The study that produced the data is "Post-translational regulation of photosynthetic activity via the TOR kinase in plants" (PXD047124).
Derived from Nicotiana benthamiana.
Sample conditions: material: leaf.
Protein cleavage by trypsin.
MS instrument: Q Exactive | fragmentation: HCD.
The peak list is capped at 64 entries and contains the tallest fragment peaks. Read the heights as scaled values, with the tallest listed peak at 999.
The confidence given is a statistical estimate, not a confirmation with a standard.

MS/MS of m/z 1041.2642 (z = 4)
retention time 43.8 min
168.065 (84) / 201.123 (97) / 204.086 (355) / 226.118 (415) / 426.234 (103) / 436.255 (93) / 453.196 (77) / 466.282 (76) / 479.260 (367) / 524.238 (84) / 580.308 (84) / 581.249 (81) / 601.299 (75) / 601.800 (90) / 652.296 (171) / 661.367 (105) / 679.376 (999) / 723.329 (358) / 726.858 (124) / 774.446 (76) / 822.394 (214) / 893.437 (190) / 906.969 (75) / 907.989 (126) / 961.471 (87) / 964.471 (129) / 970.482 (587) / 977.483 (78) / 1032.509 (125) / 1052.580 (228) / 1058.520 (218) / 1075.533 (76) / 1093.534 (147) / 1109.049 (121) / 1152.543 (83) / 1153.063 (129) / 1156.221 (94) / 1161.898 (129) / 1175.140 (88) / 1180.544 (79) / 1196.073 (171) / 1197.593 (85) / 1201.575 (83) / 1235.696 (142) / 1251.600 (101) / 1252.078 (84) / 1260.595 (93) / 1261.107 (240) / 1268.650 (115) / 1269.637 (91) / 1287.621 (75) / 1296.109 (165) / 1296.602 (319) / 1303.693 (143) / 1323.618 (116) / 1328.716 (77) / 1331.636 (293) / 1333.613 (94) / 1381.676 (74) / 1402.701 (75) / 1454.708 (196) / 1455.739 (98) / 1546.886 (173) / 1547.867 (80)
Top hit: VTPQPGVPPEEAGAAVAAESSTGTW[Oxidation]TTVWTDGLTSLDRYK (confidence 0.35)
Precursor neutral mass: 4161.028 Da
Ion assignments: 679.376 [b7], 970.482 [y16-H2O++], 226.118 [int. PQ], 479.260 [int. PQPGV], 1296.602 [y23++ M+1], 1331.636 [y24++], 1261.107 [y22++ M+1], 1052.580 [y9], 1058.520 [y18++], 1454.708 [y12], 1196.073 [y21++], 1296.109 [y23++], 1161.898 [y33+++], 1109.049 [y19++], 1268.650 [y11], 661.367 [b7-H2O], 426.234 [b4], 1251.600 [y11-NH3], 201.123 [b2], 1260.595 [y22++], 524.238 [int. PPEEA], 580.308 [b6], 1252.078 [y22-NH3++], 1152.543 [y20++], 453.196 [int. PPEE], 466.282 [y3], 1287.621 [y23-NH3++]